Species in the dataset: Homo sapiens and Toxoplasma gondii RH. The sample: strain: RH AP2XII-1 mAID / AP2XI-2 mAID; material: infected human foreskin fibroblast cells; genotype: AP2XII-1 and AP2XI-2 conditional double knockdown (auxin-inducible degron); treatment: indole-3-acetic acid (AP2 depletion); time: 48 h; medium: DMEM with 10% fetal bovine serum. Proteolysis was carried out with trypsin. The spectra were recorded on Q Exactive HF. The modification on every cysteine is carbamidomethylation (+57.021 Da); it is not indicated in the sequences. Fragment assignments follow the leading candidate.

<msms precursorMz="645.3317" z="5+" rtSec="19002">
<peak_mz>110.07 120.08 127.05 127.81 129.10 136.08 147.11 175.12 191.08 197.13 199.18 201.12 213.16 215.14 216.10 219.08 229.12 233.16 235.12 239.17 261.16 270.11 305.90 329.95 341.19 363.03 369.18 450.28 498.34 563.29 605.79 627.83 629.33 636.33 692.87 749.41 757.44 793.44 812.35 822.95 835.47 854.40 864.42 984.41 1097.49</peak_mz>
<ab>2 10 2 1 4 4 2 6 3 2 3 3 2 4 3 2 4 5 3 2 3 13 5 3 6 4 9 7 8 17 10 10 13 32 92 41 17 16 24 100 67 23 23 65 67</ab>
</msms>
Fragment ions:
- y1, 175.12
- y3, 450.28
- y6, 757.44
- y10 2+, 636.33
- y11 2+, 692.87
- y12 2+, 749.41
- y13 2+, 822.95
- b9, 984.41
- b10, 1097.49
- y9-NH3 2+, 563.29
- b16-H2O 2+, 854.40
- a3, 216.10
- int VI, 213.16
- int IF-CO, 233.16
- int IF, 261.16
- int PGD, 270.11
- int PGDV, 369.18
- int PGDVIF, 629.33
- immonium H, 110.07
- immonium F, 120.08
Proposed peptide: GDADERPNEIPGDVIFILEQQEHAVFKR [0.90]
Calculated monoisotopic mass: 3221.6105 Da
Bonds covered: 9 of 27
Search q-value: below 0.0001
Protein: DnaJ domain-containing protein (BN1205_095340, A0A125YKU7)
Organism: Toxoplasma gondii